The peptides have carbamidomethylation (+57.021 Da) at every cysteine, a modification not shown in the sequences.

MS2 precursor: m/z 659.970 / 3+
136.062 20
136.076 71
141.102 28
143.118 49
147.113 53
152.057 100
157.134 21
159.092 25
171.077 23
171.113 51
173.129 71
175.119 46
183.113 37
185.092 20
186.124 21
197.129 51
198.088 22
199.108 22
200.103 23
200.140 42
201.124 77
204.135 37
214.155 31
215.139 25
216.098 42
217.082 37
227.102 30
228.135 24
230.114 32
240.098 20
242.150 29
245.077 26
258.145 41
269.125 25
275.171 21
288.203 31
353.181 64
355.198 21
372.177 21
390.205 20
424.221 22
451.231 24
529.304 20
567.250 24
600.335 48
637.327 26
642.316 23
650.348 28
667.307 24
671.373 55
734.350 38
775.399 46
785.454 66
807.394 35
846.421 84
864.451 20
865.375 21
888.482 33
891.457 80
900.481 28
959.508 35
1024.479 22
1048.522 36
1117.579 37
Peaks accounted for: y1 147.113, y2 275.171, y3 390.205, y7 864.451, y8 1024.479, b5 567.250, y2-NH3 258.145, y7-H2O 846.421, y7-NH3++ 424.221, b8-H2O 865.375
Leading candidate: HVDTNTQSACFDVIDQK
Certainty: very likely, 90%
Intensity explained: 14%
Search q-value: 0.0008
Species: Mus musculus

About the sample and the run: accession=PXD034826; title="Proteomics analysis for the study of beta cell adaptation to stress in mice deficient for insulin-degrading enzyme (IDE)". The biological source of the sample is Mus musculus. Recorded for this sample: strain: NOD; material: pancreatic islets. The enzyme used for digestion was trypsin. For these measurements the instrument was timsTOF. Fragment peaks have been charge-reduced to 1+ wherever their charge could be determined.